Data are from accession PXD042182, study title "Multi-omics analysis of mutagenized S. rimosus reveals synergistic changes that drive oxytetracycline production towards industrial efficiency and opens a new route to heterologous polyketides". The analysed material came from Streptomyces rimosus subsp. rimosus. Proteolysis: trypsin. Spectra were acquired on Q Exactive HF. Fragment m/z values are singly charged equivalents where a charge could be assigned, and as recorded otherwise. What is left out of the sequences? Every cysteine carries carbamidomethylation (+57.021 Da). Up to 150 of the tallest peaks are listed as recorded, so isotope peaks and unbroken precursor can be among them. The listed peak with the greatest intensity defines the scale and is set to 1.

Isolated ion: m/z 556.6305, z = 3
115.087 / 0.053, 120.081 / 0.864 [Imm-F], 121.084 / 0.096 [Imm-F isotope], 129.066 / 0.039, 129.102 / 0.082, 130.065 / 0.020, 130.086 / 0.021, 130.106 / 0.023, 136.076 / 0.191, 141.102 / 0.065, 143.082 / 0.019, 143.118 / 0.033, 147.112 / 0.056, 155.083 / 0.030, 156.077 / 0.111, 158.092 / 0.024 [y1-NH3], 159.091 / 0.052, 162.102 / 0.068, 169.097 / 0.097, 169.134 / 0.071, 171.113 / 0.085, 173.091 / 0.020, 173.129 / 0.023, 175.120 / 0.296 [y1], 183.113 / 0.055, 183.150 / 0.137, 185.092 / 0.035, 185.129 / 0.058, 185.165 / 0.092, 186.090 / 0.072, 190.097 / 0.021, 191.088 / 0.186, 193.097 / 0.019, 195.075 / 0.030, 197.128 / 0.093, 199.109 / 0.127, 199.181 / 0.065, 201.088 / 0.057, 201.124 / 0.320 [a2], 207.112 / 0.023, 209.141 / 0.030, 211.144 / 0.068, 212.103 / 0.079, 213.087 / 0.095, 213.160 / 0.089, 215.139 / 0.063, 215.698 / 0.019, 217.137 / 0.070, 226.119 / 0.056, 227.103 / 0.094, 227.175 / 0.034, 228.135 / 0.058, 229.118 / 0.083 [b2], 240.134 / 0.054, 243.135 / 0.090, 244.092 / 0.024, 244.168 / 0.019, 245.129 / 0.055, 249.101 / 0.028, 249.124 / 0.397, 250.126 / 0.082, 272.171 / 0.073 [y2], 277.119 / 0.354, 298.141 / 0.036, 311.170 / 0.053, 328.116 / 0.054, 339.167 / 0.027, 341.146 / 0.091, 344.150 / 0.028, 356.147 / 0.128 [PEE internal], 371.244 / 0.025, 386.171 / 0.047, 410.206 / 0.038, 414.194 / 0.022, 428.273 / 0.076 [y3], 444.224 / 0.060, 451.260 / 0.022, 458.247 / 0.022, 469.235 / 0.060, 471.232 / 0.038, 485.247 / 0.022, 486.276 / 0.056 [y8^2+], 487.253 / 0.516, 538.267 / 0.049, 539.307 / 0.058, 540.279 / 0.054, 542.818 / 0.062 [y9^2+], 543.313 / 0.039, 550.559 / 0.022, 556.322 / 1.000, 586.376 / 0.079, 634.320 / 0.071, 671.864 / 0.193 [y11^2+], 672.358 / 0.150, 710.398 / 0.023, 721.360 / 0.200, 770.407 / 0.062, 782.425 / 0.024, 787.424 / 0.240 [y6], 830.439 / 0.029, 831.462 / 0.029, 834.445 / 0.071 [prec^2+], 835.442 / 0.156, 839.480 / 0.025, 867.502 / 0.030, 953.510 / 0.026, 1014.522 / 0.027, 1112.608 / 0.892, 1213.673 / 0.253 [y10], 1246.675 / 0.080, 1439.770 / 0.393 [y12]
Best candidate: DLPEEIALPFDRPR
Certainty: almost certain
PTMs: none; Chemical formula: C75H118N20O23; Theoretical neutral mass: 1666.8679 Da; Intensity explained: 28%; Bond coverage: 9 of 13; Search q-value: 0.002; Source protein: Tyrocidine synthase 3 (tycC3, A0ABY3YY77); Organism: Streptomyces rimosus; Precursor neutral mass: 1666.870 Da